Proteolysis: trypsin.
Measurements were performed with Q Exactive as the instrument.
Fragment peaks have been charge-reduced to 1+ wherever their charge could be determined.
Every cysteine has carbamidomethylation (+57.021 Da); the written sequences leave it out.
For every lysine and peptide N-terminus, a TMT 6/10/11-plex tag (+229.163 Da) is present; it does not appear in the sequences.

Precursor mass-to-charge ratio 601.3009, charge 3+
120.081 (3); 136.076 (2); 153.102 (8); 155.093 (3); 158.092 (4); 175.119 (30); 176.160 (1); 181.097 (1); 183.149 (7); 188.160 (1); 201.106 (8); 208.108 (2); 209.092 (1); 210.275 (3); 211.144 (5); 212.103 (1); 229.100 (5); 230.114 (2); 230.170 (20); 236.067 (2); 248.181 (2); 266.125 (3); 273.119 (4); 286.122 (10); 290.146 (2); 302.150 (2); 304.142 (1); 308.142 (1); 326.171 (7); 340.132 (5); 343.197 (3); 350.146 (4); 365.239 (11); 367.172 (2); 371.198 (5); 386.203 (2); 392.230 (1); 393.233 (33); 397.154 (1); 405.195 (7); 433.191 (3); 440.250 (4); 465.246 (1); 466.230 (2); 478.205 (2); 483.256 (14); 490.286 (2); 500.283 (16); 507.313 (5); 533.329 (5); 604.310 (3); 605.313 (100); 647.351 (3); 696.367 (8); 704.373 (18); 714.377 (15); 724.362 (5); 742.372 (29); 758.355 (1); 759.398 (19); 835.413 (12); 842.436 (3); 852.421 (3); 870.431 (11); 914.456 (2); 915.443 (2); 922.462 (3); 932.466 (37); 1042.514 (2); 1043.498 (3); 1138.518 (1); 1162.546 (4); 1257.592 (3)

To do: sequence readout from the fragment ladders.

At charge 3+, a precursor m/z of 601.3009 gives a neutral mass of 1800.881 Da.

The y-ion series, read from the C-terminus, with a start of 19.018 (water plus a proton):
y1 175.119: +156.101 = R
y2 290.146: +115.027 = D
y4 500.283: +210.137 = tentatively L/I + P, order unknown
y5 647.351: +147.068 = F
y6 704.373: +57.022 = G
y7 835.413: +131.040 = M
y8 932.466: +97.053 = P
Last y ion to whole peptide (MH+): 869.42 = residues not identified by this step

b series | from N-terminus | start H+ (1.007):
b1 393.233: +392.226 = Y with the terminal +229.16
b2 490.286: +97.053 = P
b3 605.313: +115.027 = D
b4 742.372: +137.059 = H
b5 870.431: +128.059 = Q

What the steps support is YPDHQPMGF[gap 210.137]DR; they leave the rest open.

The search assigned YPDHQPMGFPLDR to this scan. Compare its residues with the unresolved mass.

The gap of 210.137 is PL, calculated 210.137.
Peptide mass: 1800.882 Da (calculated).

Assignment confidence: 99%
Annotated peaks: 120.081 is Imm-F | 136.076 is Imm-Y | 158.092 is y1-NH3 | 175.119 is y1 | 183.149 is int(PL-CO) | 201.106 is int(PM-CO) | 211.144 is int(PL) | 229.100 is int(PM) | 230.170 is whole tag | 266.125 is int(HQ) | 273.119 is y2-NH3 | 286.122 is int(PMG) | 290.146 is y2 | 302.150 is int(GFP) | 326.171 is int(PLD) | 350.146 is int(PDH) | 365.239 is a1 | 386.203 is y3-NH3 | 393.233 is b1 | 433.191 is int(PMGF) | 478.205 is int(PDHQ) | 483.256 is y4-NH3 | 490.286 is b2 | 500.283 is y4 | 605.313 is b3 | 647.351 is y5 | 704.373 is y6 | 714.377 is a4 | 724.362 is b4-H2O | 742.372 is b4 | 835.413 is y7 | 842.436 is a5 | 852.421 is b5-H2O | 870.431 is b5 | 914.456 is y8-H2O | 915.443 is y8-NH3 | 932.466 is y8 | 1042.514 is y9-H2O | 1043.498 is y9-NH3 | 1138.518 is b8-NH3